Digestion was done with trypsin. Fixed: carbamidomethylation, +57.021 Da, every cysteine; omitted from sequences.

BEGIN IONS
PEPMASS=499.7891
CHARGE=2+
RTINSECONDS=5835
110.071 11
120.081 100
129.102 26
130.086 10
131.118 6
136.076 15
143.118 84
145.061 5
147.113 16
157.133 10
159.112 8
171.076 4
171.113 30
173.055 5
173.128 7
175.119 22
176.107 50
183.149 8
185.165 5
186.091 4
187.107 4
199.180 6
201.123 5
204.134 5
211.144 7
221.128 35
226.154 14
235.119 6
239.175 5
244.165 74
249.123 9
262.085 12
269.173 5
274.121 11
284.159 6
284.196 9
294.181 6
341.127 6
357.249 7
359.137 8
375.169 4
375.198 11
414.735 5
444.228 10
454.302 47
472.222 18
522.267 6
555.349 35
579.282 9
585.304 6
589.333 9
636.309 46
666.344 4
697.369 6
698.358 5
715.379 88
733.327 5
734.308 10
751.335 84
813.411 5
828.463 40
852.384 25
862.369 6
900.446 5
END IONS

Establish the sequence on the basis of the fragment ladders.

The precursor is at m/z 499.7891, its charge is 2+, and its neutral mass is 997.564 Da.

y series from the C-terminal end, starting value H2O + H+ (19.018):
y1 147.113: +128.095 = K
y2 244.165: +97.052 = P
y3 357.249: +113.084 = L/I
y4 454.302: +97.053 = P
y5 555.349: +101.047 = T
y6 715.379: +160.030 = C(+57.02)
y7 828.463: +113.084 = L/I
The last y ion falls 170.11 short of MH+, which corresponds to a gap that fits A + V, or G + L/I (order open)

b ladder as read from the N-terminus, with a proton (1.007) as the base:
b2 171.113: +170.106 = a gap that fits A + V, or G + L/I (order open)
b3 284.196: +113.083 = L/I
b4 444.228: +160.032 = C(+57.02)

These steps get as far as [170.106]LCTPLPK, leaving the gaps open. L stands for leucine or isoleucine, which have the same mass.

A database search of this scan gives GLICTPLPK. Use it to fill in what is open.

Gap 170.106 -> GL (170.106)
The whole peptide comes to 997.563 Da, against 997.564 measured.

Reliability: very high
Fragment assignments: 129.102: y1-H2O, 130.086: y1-NH3, 143.118: a2, 147.113: y1, 171.113: b2, 183.149: PL-CO internal, 211.144: PL internal, 226.154: y2-H2O, 244.165: y2, 262.085: CT internal, 269.173: y5-H2O²⁺, 274.121: IC internal, 284.196: b3, 341.127: CTP-H2O internal, 357.249: y3, 359.137: CTP internal, 375.169: ICT internal, 414.735: y7²⁺, 444.228: b4, 454.302: y4, 472.222: ICTP internal, 555.349: y5, 697.369: y6-H2O, 698.358: y6-NH3, 715.379: y6, 828.463: y7